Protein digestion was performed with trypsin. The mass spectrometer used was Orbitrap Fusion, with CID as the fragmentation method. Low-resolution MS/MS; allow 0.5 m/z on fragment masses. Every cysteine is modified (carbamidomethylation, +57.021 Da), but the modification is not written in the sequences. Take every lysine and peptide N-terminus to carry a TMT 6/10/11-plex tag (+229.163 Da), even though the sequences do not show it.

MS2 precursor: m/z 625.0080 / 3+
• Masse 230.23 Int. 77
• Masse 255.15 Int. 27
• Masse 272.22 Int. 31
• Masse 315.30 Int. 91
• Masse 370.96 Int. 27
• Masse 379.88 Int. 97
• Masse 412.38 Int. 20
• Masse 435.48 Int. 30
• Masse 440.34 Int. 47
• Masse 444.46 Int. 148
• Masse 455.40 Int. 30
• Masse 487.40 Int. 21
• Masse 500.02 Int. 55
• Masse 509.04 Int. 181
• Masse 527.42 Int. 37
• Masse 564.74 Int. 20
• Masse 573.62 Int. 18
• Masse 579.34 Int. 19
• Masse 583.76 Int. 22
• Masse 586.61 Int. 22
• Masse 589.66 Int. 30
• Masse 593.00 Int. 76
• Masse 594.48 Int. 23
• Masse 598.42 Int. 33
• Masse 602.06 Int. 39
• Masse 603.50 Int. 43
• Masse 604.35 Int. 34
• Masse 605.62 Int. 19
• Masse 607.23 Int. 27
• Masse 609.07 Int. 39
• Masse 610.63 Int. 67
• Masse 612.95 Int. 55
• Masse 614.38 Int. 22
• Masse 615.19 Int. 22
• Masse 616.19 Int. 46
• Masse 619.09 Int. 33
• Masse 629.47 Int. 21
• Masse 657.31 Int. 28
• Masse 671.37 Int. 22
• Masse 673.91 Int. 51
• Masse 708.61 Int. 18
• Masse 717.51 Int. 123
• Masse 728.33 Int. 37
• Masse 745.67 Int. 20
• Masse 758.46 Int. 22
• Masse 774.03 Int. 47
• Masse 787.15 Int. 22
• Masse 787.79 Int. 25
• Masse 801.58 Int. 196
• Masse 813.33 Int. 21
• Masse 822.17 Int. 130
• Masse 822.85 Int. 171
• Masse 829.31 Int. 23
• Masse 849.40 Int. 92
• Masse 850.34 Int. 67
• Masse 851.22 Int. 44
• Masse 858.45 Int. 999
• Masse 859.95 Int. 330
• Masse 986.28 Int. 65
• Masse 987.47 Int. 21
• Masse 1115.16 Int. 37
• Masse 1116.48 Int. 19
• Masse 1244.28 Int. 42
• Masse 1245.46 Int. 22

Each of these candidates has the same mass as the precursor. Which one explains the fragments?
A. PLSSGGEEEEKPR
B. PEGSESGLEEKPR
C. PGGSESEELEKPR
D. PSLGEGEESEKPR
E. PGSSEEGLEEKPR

Candidate A. How many b and y ions does each candidate match? 22 for A, 12 for B, 13 for C, 13 for D and 13 for E.

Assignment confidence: confident
Peak assignments: 801.58 = b11(2+), 509.04 = y6(2+) or b3-H2O, 444.46 = y5(2+), 717.51 = y11(2+), 379.88 = y4(2+), 315.30 = y3(2+), 986.28 = b8, 673.91 = y10(2+), 440.34 = b2, 774.03 = y12(2+), 1244.28 = b10, 728.33 = b6, 671.37 = b5, 758.46 = y4, 1245.46 = b10 isotope, 987.47 = b8 isotope